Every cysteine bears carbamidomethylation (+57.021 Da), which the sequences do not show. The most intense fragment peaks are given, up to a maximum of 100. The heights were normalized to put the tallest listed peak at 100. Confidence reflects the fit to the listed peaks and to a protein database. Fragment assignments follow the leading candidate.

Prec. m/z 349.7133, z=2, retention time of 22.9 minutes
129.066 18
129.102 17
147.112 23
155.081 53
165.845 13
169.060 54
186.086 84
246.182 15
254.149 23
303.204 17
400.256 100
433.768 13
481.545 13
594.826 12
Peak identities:
147.112  y1 +K
246.182  y2 +V
303.204  y3 +G
400.256  y4 +P
186.086  b2 +GQ
129.102  y1-H2O
169.060  b2-NH3
155.081  int(PG)
254.149  int(PGV)
Interpretation: GQIPGVK
How sure: 99%
Mods: none
Elemental formula: C31H55N9O9
Precursor error: -0.3 ppm
From protein: Small ribosomal subunit protein uS14 (rpsN, V5ISF7)
Position in protein: 51-57
Observed mass: 697.412 Da

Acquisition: The sample comes from Bacillus amyloliquefaciens. Recorded for this sample: strain: Ba168 (CGMCC 6462); material: culture supernatant proteins; medium: inorganic nitrogen medium (glucose, ammonium sulfate); time: 72 h; extract: ammonium sulfate precipitate, tryptic digest. The protease here was trypsin. Spectra from Q Exactive.